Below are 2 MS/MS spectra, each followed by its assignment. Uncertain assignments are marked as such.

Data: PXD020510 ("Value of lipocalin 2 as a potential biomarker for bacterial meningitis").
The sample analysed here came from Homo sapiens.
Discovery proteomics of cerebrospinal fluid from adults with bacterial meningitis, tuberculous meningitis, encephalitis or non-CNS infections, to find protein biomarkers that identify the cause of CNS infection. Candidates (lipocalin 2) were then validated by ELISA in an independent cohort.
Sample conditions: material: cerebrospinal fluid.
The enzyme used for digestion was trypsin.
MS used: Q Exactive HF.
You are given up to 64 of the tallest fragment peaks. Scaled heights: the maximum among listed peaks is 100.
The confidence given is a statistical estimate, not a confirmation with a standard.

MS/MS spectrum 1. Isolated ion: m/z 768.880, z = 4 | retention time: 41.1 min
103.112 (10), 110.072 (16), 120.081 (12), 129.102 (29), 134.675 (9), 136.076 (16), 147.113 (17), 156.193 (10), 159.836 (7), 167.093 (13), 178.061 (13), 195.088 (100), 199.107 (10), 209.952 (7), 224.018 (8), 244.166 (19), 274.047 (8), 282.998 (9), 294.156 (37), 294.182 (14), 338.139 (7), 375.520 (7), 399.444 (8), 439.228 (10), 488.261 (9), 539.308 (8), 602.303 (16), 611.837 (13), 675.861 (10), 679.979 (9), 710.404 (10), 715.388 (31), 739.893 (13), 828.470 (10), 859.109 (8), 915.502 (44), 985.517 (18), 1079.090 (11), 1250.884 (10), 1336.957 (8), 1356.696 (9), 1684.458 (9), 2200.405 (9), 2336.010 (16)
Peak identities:
  110.07 H immonium
  120.08 F immonium
  129.10 y1-H2O
  147.11 y1
  167.09 a2
  195.09 b2
  199.11 int PT
  294.16 b3
  294.18 y2
  488.26 y4
  602.30 y5
  611.84 b11^2
  675.86 b12^2
  710.40 b6
  715.39 y6
  739.89 b13^2
  828.47 y7
  915.50 y8
Rank 1: GHVLFRPTVSQQQSCPTCSTSLLNGHFK, probable, 90%
Precursor neutral mass: 3071.491 Da

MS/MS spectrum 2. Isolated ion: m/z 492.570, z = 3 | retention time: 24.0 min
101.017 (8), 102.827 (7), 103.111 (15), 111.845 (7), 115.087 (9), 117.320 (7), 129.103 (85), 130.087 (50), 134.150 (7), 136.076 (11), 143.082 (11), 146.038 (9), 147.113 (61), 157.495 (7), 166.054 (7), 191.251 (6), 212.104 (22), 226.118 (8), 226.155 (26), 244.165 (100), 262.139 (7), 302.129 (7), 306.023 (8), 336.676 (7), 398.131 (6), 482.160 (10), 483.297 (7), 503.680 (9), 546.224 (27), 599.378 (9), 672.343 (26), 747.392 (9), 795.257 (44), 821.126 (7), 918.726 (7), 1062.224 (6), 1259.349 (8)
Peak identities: -
Rank 1: unknown
Precursor neutral mass: 1474.688 Da